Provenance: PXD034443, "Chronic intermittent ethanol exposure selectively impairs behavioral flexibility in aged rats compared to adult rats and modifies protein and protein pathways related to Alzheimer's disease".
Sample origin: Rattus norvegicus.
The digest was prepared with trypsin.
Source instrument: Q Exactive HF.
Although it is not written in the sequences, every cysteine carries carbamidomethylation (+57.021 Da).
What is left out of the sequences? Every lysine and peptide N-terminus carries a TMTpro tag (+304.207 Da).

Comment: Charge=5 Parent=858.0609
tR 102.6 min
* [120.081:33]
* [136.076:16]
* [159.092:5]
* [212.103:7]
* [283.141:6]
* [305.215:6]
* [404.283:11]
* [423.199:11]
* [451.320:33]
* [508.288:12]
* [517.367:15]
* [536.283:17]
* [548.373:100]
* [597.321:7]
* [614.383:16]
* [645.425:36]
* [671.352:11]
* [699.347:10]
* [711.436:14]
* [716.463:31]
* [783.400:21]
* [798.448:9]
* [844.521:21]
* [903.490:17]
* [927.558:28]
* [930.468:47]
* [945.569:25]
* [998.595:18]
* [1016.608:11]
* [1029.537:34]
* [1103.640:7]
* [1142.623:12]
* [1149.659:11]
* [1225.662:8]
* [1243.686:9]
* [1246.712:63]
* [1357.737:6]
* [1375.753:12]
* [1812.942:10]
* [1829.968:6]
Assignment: VIQAQTASSANPASQAFFLNVVDSAAFPPGGNLYPK (confidence 0.90)
PTMs: only the fixed ones
Error: +0.3 ppm
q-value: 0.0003
Protein match: Syntenin-1 (Sdcbp, Q9JI92)
Protein positions: 15-50
Protein's organism: Rattus norvegicus
Precursor neutral mass: 4285.268 Da
Stretches of unproven order: S9-N11, P12-A16, F17-F27, P29-L33
Annotation: y1 = 451.320 | y2 = 548.373 | y3 = 711.436 | y8 = 1149.659 | y9 = 1246.712 | b1 = 404.283 | b2 = 517.367 | b3 = 645.425 | b4 = 716.463 | b5 = 844.521 | b6 = 945.569 | b7 = 1016.608 | b8 = 1103.640 | b11 = 1375.753 | b16 = 1829.968 | b6-H2O = 927.558 | b7-H2O = 998.595 | b10-H2O = 1243.686 | b11-H2O = 1357.737 | b16-NH3 = 1812.942 | internal-NP = 212.103 | internal-ANP = 283.141 | internal-PPGGN = 423.199 | internal-PPGGNL = 536.283 | immonium F = 120.081 | immonium Y = 136.076 | tag ion = 305.215